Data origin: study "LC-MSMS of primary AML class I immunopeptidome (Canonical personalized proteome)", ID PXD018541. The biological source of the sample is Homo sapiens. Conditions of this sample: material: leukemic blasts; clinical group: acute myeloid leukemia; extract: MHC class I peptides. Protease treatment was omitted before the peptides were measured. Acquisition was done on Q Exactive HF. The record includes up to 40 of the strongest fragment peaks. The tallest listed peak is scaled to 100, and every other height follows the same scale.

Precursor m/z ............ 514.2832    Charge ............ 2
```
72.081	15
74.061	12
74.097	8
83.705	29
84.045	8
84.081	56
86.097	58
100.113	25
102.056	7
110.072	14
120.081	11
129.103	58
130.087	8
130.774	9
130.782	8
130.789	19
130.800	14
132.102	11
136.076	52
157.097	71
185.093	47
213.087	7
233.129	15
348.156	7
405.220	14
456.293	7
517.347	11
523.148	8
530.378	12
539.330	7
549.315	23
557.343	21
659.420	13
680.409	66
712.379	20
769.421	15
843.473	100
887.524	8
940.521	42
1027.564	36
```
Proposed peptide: SPYYRTKL
Confidence: almost certain, 99%
Modifications: none | Chemical formula: C48H74N12O13 | Precursor error: +2.0 ppm | Explained intensity: 61% | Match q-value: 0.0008 | Source protein: SAGA-associated factor 29 (SGF29, Q96ES7) | Protein positions: 52-59 | Species: Homo sapiens | Measured neutral mass: 1026.552 Da
Peak annotations: 74.061 -> immonium T, 84.081 -> immonium K-NH3, 86.097 -> immonium L/I, 132.102 -> y(1), 136.076 -> immonium Y, 157.097 -> a(2), 185.093 -> b(2), 348.156 -> b(3), 517.347 -> y(4), 549.315 -> internal-YRTK, 680.409 -> y(5), 843.473 -> y(6), 940.521 -> y(7), 1027.564 -> precursor